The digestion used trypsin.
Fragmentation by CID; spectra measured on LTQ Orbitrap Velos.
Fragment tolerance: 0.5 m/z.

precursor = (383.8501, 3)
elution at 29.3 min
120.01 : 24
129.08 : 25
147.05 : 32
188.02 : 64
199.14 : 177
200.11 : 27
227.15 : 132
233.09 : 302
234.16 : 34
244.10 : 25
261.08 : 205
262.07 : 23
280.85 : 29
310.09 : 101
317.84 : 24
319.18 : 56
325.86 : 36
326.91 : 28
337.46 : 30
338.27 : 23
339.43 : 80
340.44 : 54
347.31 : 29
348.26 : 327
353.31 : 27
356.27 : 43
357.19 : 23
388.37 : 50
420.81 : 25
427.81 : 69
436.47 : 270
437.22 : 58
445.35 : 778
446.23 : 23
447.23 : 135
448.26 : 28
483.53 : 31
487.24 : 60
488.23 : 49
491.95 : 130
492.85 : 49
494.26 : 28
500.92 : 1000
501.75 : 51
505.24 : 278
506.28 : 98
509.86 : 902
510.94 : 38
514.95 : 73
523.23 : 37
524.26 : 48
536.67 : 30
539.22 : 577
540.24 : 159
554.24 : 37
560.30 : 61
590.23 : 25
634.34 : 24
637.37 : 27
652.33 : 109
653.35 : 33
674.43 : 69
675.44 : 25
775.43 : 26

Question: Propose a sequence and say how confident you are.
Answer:
1. MENTNLHYK (0.99)

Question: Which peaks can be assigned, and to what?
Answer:
129.08	y1-18
147.05	y1
233.09	a2
261.08	b2
310.09	y2
436.47	y7-18^2+
445.35	y7^2+
447.23	y3
448.26	y3 isotope
500.92	y8-18^2+
509.86	y8^2+
560.30	y4
590.23	b5
674.43	y5
675.44	y5 isotope
775.43	y6

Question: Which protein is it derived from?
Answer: Uncharacterized protein (mhp385, Q600R9, Mesomycoplasma hyopneumoniae), residues 1 to 9.

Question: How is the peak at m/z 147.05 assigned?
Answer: m/z 147.05 is assigned as y1, that is, the last residue (K), charge 1+.

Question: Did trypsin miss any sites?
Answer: It has none.

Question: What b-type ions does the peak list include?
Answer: b2 and b5.